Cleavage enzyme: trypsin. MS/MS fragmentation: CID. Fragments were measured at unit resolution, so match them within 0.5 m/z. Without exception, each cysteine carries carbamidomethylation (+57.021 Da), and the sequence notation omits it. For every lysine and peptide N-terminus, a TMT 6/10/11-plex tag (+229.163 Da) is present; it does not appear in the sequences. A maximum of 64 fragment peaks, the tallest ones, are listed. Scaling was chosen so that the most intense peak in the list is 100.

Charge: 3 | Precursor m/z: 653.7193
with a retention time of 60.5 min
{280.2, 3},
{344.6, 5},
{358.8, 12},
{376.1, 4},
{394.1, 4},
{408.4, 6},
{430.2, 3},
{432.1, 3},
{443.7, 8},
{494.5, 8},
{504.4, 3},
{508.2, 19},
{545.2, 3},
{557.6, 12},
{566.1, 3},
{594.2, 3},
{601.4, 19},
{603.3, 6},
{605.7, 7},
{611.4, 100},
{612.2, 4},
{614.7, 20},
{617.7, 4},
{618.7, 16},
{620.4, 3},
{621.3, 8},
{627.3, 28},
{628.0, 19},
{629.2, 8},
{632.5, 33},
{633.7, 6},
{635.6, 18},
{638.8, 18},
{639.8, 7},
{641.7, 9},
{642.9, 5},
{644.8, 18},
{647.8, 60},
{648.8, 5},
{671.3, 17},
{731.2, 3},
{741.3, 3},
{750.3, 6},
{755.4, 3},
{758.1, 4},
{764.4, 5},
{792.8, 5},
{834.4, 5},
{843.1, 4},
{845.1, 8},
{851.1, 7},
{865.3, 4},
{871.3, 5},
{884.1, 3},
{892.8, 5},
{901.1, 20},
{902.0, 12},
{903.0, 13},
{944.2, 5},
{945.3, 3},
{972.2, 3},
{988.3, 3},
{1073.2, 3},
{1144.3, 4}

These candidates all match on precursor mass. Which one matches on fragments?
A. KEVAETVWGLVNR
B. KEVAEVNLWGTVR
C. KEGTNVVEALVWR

Option B.

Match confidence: 99%
Annotated peaks: b2²⁺ = 358.8 | y4 = 432.1 | b5²⁺ = 508.2 | y5-NH3 = 601.4 | b7²⁺ = 614.7 | precursor-H2O³⁺ = 647.8 | b8²⁺ = 671.3 | b9²⁺ = 764.4